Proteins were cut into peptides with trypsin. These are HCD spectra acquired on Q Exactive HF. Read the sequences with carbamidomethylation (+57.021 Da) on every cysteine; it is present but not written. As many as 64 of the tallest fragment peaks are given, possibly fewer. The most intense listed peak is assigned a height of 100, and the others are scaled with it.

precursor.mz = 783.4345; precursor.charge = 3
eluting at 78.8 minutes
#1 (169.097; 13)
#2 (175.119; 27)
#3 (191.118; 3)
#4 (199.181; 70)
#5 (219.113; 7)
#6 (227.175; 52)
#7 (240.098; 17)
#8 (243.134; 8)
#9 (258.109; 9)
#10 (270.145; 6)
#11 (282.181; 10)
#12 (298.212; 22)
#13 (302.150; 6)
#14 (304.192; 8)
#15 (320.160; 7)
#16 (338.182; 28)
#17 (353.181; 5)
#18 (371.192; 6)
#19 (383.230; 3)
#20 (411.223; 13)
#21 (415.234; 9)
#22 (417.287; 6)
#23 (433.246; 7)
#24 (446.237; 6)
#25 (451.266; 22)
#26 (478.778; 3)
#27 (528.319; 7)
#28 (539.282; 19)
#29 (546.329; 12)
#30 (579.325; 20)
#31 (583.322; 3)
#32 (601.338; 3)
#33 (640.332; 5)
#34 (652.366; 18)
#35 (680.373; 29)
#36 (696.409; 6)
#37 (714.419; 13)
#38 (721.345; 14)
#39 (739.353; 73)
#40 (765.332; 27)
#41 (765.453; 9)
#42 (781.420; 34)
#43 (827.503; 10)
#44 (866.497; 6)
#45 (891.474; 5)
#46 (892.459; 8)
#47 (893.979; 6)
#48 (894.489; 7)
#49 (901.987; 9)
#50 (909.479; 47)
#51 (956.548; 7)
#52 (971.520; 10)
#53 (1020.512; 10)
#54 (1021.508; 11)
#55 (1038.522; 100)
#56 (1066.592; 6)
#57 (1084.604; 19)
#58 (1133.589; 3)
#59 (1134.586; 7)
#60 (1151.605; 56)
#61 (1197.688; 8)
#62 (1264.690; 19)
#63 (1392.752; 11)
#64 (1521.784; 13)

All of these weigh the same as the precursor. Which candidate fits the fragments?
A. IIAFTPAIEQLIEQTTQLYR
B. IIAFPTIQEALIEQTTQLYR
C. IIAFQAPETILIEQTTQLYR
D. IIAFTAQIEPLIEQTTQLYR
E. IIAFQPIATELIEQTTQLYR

Choice A, IIAFTPAIEQLIEQTTQLYR. b and y ions matched to peaks: 21 for A, 14 for B, 15 for C, 16 for D and 14 for E.

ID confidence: secure
Peak assignments: 169.097 -> internal-PA; 175.119 -> y1; 191.118 -> internal-AF-CO; 199.181 -> a2; 219.113 -> internal-AF; 227.175 -> b2; 240.098 -> internal-EQ-H2O; 243.134 -> internal-IE; 258.109 -> internal-EQ; 270.145 -> internal-TPA; 282.181 -> internal-PAI; 298.212 -> b3; 302.150 -> internal-AFT-H2O; 320.160 -> internal-AFT; 338.182 -> y2; 353.181 -> internal-IEQ-H2O; 371.192 -> internal-IEQ; 383.230 -> internal-TPAI; 411.223 -> internal-PAIE; 433.246 -> internal-IAFT; 446.237 -> y7-H2O++; 451.266 -> y3; 528.319 -> b5-H2O; 539.282 -> internal-PAIEQ; 546.329 -> b5; 579.325 -> y4; 652.366 -> internal-PAIEQL; 680.373 -> y5; 696.409 -> b7-H2O; 714.419 -> b7; 781.420 -> y6; 827.503 -> b8; 891.474 -> y7-H2O; 892.459 -> y7-NH3; 901.987 -> y15++; 909.479 -> y7; 956.548 -> b9; 1020.512 -> y8-H2O; 1021.508 -> y8-H2O isotope; 1038.522 -> y8; 1066.592 -> b10-H2O; 1084.604 -> b10; 1133.589 -> y9-H2O; 1134.586 -> y9-NH3; 1151.605 -> y9; 1197.688 -> b11; 1264.690 -> y10; 1392.752 -> y11; 1521.784 -> y12